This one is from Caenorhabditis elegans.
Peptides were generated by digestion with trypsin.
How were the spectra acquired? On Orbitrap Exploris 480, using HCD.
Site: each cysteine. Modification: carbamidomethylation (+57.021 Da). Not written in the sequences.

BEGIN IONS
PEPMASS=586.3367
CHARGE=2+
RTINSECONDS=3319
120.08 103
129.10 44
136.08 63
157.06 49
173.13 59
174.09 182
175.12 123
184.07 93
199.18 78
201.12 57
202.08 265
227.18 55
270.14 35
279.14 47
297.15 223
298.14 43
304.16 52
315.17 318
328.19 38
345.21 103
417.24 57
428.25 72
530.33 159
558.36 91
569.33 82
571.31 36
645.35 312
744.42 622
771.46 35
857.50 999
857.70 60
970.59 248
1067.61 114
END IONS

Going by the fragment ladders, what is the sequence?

The precursor, m/z 586.3367 with charge state 2+, has neutral mass 1170.659 Da.

From a start of water plus a proton (19.018), the y ions read from the C-terminal end:
y1 175.12: +156.10 = R
y2 304.16: +129.04 = E
y3 417.24: +113.08 = L/I
y4 530.33: +113.09 = L/I
y5 645.35: +115.02 = D
y6 744.42: +99.07 = V
y7 857.50: +113.08 = L/I
y8 970.59: +113.09 = L/I
Taking the last y ion from MH+ leaves 201.08 = a gap (could be N + S, in either order)

b ladder, starting at 1.007 for a proton, read from the N-terminus:
b2 202.08: +201.07 = a gap (could be N + S, in either order)
b3 315.17: +113.09 = L/I
b4 428.25: +113.08 = L/I

Combined: <gap 201.07>LLVDLLER. These steps give only the mass of each gap. Leu and Ile weigh the same, so both are written L.

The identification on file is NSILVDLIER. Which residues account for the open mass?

NS accounts for the 201.07 gap (calc. 201.075).
Its calculated mass is 1170.661 Da, and the precursor gives 1170.659.

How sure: 99%
Peak annotations: internal SI-CO at 173.13 | a2 at 174.09 | y1 at 175.12 | b2-H2O at 184.07 | internal IL-CO at 199.18 | internal SI at 201.12 | b2 at 202.08 | internal IL at 227.18 | b3-H2O at 297.15 | b3-NH3 at 298.14 | y2 at 304.16 | b3 at 315.17 | internal LVD at 328.19 | y3 at 417.24 | b4 at 428.25 | y4 at 530.33 | y5 at 645.35 | y6 at 744.42 | y7 at 857.50 | y8 at 970.59